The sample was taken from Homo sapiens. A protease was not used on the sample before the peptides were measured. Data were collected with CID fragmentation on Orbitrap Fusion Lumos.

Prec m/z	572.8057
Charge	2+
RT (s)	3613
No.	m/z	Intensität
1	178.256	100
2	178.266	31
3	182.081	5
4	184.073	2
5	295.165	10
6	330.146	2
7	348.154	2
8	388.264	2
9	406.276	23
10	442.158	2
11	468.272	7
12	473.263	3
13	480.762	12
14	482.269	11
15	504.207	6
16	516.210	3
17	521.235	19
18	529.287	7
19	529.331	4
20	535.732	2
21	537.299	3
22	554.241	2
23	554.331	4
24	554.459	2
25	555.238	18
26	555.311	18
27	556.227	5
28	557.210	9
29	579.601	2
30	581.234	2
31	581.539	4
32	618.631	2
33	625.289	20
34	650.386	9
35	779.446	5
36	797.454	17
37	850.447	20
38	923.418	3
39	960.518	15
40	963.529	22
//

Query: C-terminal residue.
Tyrosine (Y)

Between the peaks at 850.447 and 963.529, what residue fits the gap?
The observed gap, 113.082, agrees with the residue mass of leucine or isoleucine (L/I), 113.084.

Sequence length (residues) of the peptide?
A total of 9 residues.

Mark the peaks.
- 182.081: y1+
- 295.165: y2+
- 330.146: b3-H2O+
- 348.154: b3+
- 473.263: b8-H2O++
- 480.762: y7++
- 482.269: b8++
- 529.287: y8++
- 650.386: y5+
- 797.454: y6+
- 850.447: b7+
- 960.518: y7+
- 963.529: b8+

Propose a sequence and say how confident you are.
SPYFKVQLY - very high, 99%

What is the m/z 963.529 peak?
m/z 963.529 = b8+; the first 8 residues (SPYFKVQL), charge 1+.

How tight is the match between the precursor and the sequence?
The m/z calculates to 572.8055, so the error is +0.3 ppm.

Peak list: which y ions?
y1, y2, y5, y6, y7 and y8.

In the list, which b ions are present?
b3, b7 and b8.